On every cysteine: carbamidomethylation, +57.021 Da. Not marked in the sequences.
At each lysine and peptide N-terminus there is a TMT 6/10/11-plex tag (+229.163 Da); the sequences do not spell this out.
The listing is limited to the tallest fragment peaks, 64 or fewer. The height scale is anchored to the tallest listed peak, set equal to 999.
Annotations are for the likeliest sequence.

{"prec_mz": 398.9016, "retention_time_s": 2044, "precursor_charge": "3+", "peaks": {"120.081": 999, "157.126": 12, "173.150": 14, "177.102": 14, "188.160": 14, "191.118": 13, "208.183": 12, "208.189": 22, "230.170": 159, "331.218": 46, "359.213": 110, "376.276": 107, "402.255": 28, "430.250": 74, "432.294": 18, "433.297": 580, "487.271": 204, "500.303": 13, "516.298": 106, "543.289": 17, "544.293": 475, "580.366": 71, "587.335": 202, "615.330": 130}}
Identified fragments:
mz,ion
376.276,y1 +K
433.297,y2 +G
580.366,y3 +F
359.213,b1 +E
430.250,b2 +A
487.271,b3 +G
544.293,b4 +G
615.330,b5 +A
331.218,a1
402.255,a2
516.298,a4
587.335,a5
120.081,immonium F
230.170,tag ion
Possible identities:
1. EAGGAFGK (99%)
Modified residues: only the fixed ones
Chemical formula: C48[13C]8H89N11[15N]2O15
Explained intensity: 96%
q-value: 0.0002
Order not fixed by the main ion series: none

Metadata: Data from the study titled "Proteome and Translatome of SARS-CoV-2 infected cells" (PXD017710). Material from Homo sapiens was analysed. Sample details: run type: fraction series; material: cells; fraction: 4. The peptides result from digestion with trypsin. How were the spectra acquired? On Q Exactive HF, using HCD.